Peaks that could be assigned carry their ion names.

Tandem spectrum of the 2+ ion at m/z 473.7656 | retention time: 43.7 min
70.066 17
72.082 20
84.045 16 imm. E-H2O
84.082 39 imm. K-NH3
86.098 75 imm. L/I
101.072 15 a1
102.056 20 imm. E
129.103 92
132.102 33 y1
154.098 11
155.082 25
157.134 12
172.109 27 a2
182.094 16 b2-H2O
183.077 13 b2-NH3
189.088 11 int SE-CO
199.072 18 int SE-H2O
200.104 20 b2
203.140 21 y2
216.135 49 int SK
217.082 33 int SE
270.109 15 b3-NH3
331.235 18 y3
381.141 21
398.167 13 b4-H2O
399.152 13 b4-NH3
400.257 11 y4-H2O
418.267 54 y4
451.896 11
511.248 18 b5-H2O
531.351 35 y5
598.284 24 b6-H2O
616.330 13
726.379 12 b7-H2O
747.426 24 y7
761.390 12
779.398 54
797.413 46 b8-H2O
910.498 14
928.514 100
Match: QASEISKAL 99%
Mods: none | Molecular formula: C40H71N11O15 | Calculated monoisotopic mass: 945.5131 Da | Error: +3.7 ppm | Matched intensity: 63% | Cleavages seen: 6 of 8 | Observed mass: 945.517 Da

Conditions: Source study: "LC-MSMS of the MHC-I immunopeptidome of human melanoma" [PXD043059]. Source organism: Homo sapiens. Sample conditions: extract: MHC class I immunoprecipitated peptides. Proteolytic digestion was not part of the sample preparation. Instrument of acquisition: orbitrap.